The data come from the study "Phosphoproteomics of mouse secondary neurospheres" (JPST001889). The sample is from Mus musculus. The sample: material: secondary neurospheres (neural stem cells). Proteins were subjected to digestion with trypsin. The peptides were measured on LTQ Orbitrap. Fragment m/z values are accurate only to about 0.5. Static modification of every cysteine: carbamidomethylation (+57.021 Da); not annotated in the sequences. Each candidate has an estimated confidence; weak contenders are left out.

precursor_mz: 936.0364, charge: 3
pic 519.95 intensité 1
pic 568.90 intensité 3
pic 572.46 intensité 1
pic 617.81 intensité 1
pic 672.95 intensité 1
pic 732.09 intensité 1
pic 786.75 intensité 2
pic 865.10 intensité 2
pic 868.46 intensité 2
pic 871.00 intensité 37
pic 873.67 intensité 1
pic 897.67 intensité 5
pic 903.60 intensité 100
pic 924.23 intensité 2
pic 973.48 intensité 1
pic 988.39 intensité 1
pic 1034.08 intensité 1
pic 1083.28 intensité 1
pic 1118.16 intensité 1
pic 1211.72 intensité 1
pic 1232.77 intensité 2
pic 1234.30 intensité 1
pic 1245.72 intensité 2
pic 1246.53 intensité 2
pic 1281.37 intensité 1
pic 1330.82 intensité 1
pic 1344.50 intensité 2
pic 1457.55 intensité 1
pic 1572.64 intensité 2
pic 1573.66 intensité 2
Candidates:
1. GRADGDWDDQEVLDYFS(ph)DKES(ph)AK (prob. 98%)
Formula: C113H166N30O50P2 | Monoisotopic mass: 2805.0844 Da | Source protein: Bcl-2-associated transcription factor 1 (Bclaf1, Q8K019) | Protein positions: 367-389 | Organism: Mus musculus | Precursor neutral mass: 2805.087 Da | Residues the ladder does not order: G1-D14, Y15-K23
Peak assignments: 1572.64: b14; 568.90: y9-H3PO4(2+); 903.60: p-H3PO4(3+); 1573.66: b14 iso1